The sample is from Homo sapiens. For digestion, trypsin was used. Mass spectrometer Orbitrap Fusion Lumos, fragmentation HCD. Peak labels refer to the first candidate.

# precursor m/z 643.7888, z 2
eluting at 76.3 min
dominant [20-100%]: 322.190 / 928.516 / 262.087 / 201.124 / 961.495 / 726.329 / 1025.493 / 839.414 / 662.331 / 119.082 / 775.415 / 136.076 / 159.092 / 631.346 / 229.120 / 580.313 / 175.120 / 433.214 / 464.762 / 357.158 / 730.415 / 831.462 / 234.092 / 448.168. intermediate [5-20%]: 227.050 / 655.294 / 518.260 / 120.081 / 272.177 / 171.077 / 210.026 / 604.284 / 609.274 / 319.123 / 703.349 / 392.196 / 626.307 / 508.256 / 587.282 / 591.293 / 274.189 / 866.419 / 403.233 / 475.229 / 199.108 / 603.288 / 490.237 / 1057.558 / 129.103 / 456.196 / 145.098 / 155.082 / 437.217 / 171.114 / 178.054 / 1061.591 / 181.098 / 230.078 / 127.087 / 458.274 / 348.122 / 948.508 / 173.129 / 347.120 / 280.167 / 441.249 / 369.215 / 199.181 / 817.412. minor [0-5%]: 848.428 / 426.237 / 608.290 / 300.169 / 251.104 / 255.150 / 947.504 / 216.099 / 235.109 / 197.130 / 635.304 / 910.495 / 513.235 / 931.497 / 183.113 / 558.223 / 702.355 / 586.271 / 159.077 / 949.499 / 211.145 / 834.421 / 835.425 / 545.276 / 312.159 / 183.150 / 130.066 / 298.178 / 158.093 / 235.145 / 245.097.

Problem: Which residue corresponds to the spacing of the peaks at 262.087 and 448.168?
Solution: Subtraction gives 186.081, which matches the residue mass of tryptophan (W) (186.079).

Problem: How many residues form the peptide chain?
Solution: Residues: 10.

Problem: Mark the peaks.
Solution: 175.120 (y(1) +R) | 322.190 (y(2) +F) | 437.217 (y(3) +D) | 508.256 (y(4) +A) | 655.294 (y(5) +M(ox)) | 726.329 (y(6) +A) | 839.414 (y(7) +L) | 1025.493 (y(8) +W) | 262.087 (b(2) +TC(cam)) | 448.168 (b(3) +W) | 158.093 (y(1)-NH3) | 591.293 (y(5)-CH4SO) | 662.331 (y(6)-CH4SO) | 775.415 (y(7)-CH4SO) | 961.495 (y(8)-CH4SO) | 234.092 (a(2)) | 120.081 (immonium F) | 159.092 (immonium W)

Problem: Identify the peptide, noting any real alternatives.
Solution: TC(cam)WLAM(ox)ADFR, probability 0.99

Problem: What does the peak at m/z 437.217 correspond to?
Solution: The identity of the m/z 437.217 peak is y(3): the last 3 residues (DFR), charge 1+.

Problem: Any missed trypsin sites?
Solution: Missed cleavages: none.

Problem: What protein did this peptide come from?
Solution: Protein Wnt-2 (WNT2, P09544), residues 219 to 228.